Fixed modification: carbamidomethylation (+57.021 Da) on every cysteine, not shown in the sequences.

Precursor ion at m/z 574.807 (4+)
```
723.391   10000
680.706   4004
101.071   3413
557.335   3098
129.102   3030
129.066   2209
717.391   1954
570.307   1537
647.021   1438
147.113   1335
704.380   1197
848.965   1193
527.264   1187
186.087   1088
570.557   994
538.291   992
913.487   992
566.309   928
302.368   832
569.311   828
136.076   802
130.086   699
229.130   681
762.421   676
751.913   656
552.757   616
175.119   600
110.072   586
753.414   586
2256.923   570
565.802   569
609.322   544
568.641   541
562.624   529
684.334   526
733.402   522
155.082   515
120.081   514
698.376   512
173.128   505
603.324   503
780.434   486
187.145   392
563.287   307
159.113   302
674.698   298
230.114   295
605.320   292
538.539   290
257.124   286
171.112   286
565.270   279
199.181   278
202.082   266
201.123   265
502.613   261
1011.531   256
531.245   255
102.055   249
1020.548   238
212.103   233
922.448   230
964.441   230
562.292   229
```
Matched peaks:
147.113,y1
605.320,y5
733.402,y6
780.434,y13^2
848.965,y14^2
566.309,y14^3
913.487,y15^2
609.322,y15^3
647.021,y16^3
1020.548,y17^2
680.706,y17^3
704.380,y18^3
723.391,y19^3
129.066,b2
186.087,b3
257.124,b4
129.102,y1-H2O
130.086,y1-NH3
1011.531,y17-H2O^2
552.757,b11-H2O^2
101.071,a2
229.130,a4
570.307,precursor-H2O^4
570.557,precursor-NH3^4
173.128,IS-CO internal
201.123,IS internal
212.103,GAT-H2O internal
230.114,GAT internal
102.055,immonium E
110.072,immonium H
Peptide: GAGATLEHQQEISKIKSELEK
ID confidence: very strong, 99%
Could also be: n/a
Chemical formula: C98H166N28O35
Bond coverage: 10 of 20
Protein match: Serine/threonine-protein kinase MRCK beta (CDC42BPB, Q9Y5S2)
Residues: 672-692
Organism: Homo sapiens
Precursor neutral mass: 2295.199 Da

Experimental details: Taxon: Homo sapiens. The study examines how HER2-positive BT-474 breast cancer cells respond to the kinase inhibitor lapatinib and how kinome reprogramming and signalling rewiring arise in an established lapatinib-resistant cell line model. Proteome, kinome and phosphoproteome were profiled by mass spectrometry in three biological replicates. Recorded for this sample: material: cultured breast cancer cells. Digest: trypsin. MS2 fragmentation method: HCD.